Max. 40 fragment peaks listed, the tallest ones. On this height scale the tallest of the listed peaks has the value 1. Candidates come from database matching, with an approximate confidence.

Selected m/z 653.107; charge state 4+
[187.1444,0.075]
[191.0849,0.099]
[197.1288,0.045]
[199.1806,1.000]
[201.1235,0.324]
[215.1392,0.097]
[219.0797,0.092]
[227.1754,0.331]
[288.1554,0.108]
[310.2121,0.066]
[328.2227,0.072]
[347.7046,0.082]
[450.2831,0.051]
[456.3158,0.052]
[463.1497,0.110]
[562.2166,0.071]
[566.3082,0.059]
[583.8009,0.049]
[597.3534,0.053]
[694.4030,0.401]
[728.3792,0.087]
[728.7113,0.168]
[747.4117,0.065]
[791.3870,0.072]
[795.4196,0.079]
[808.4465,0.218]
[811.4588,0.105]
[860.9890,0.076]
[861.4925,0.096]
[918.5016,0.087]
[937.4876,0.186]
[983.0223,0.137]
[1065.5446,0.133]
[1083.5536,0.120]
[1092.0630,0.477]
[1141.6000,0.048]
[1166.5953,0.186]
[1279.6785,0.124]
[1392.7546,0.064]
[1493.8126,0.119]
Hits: {"IITVSMEDVKTLLTQENPFFRK": "firm"}
Intensity explained: 95%
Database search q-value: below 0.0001
Protein match: RNA cytosine C(5)-methyltransferase NSUN2 (Nsun2, Q1HFZ0)
Precursor neutral mass: 2608.399 Da
Residues the ladder does not order: S5-M6, F20-K22
Interpreted peaks:
- 187.14: IT-CO internal
- 191.08: SM-CO internal
- 197.13: IT-H2O internal
- 199.18: a2
- 201.12: TV internal
- 215.14: IT internal
- 219.08: SM internal
- 227.18: b2
- 288.16: TVS internal
- 310.21: b3-H2O
- 328.22: b3
- 347.70: y5²⁺
- 450.28: y3
- 456.32: KTLL internal
- 463.15: SMED internal
- 583.80: y9²⁺
- 597.35: y4
- 694.40: y5
- 728.38: y18³⁺
- 728.71: y18³⁺ 13C
- 747.41: y12²⁺
- 808.45: y6
- 811.46: y13²⁺
- 860.99: y14²⁺
- 861.49: y14²⁺ 13C
- 918.50: y15²⁺
- 937.49: y7
- 983.02: y16²⁺
- 1065.54: y8
- 1083.55: y18-NH3²⁺
- 1092.06: y18²⁺
- 1141.60: y19²⁺
- 1166.60: y9
- 1279.68: y10
- 1392.75: y11
- 1493.81: y12

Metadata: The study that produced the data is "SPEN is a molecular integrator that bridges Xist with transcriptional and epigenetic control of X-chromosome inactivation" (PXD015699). Organism(s): Mus musculus. Sample conditions: material: nuclear extract; extract: GFP-trap immunoprecipitate. Protease: trypsin. Fragmentation: HCD; instrument: Q Exactive HF-X.